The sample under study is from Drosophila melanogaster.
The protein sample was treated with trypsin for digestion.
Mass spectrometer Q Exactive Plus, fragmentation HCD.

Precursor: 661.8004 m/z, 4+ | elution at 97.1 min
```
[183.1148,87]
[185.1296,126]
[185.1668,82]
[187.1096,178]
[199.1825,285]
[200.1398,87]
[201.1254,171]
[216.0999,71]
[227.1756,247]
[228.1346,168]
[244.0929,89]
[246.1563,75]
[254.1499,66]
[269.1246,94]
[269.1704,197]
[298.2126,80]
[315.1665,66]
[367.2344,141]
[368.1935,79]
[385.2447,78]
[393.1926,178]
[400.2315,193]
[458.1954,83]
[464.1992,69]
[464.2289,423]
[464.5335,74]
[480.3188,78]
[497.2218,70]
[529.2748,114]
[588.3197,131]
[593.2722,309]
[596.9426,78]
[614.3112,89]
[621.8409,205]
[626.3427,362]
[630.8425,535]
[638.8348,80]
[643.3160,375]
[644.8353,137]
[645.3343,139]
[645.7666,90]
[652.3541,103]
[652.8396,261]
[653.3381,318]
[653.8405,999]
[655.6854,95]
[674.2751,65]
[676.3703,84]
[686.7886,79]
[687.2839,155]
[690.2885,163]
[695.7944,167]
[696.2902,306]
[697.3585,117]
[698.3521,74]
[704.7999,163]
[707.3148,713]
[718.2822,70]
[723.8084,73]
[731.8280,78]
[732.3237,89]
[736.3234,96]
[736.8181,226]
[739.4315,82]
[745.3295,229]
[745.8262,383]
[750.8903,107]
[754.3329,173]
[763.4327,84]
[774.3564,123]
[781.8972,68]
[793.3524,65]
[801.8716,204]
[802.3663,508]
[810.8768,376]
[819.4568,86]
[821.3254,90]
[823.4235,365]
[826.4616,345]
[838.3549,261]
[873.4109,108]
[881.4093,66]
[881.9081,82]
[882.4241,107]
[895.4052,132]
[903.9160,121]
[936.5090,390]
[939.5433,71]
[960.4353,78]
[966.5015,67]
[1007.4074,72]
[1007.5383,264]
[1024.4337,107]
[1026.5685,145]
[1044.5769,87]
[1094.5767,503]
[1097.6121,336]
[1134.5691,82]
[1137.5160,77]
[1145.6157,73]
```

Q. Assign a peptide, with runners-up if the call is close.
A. QSYVNHDYYHTVLWMNEAM(ox)AR, near certain

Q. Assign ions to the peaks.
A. b2 216.10; y2 246.16; y3 393.19; y4-CH4SO 400.23; y4 464.23; y5-CH4SO 529.27; y5 593.27; y6-CH4SO 643.32; b10-NH3++ 645.77; y6-NH3 690.29; b11-H2O++ 695.79; b11-NH3++ 696.29; b11++ 704.80; y6 707.31; b12-H2O++ 745.33; b12-NH3++ 745.83; b12++ 754.33; y7-CH4SO 774.36; b13-H2O++ 801.87; b13-NH3++ 802.37; b13++ 810.88; y7-NH3 821.33; y7 838.35; b14-NH3++ 895.41; b14++ 903.92; b15-H2O++ 960.44; y8 1024.43; y9 1137.52

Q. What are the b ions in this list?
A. b2, b11, b12, b13 and b14.

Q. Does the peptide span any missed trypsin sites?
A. None.

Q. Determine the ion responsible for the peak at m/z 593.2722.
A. What appears at m/z 593.2722 is y5, namely the last 5 residues (EAMAR), charge 1+.

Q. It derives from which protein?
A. procollagen-proline 4-dioxygenase (PH4alphaEFB, Q9VA69), residues 179 to 199.